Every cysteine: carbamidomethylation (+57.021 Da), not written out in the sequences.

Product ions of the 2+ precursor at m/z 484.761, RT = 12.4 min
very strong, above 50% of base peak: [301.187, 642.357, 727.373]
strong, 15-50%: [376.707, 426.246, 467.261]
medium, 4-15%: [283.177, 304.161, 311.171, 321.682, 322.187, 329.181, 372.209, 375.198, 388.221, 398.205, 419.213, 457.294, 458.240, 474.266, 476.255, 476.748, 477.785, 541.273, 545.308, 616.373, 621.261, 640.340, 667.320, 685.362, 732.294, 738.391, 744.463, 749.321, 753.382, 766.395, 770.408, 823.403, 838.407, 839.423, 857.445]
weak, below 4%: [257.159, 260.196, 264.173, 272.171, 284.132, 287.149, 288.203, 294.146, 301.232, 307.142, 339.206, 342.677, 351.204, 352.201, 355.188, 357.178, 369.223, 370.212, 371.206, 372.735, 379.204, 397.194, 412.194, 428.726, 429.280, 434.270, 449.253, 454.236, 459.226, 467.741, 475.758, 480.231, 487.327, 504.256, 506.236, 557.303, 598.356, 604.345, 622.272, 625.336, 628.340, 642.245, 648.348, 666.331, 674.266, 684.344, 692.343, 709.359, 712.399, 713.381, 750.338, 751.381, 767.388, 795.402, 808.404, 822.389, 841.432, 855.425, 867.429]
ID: LQSVDGPPR
Probability correct: 0.99
Modified residues: none | Formula: C41H69N13O14 | Explained intensity: 32% | Species: Myxococcus xanthus | Precursor neutral mass: 967.507 Da
Fragment ions:
272.171: y2
301.187: a3
311.171: b3-H2O
329.181: b3
352.201: y3-NH3
355.188: y7-H2O^2+
369.223: y3
419.213: y8-H2O^2+
426.246: y4
475.758: parent-H2O^2+
541.273: y5
640.340: y6
709.359: y7-H2O
727.373: y7
838.407: y8-NH3
855.425: y8

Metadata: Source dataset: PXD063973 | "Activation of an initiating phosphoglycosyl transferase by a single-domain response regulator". organism=Myxococcus xanthus DK 1622. Experimental condition: strain: DK1622 background; material: cells. Peptides were generated by digestion with trypsin. Mass spectrometer Orbitrap Exploris 480, fragmentation HCD.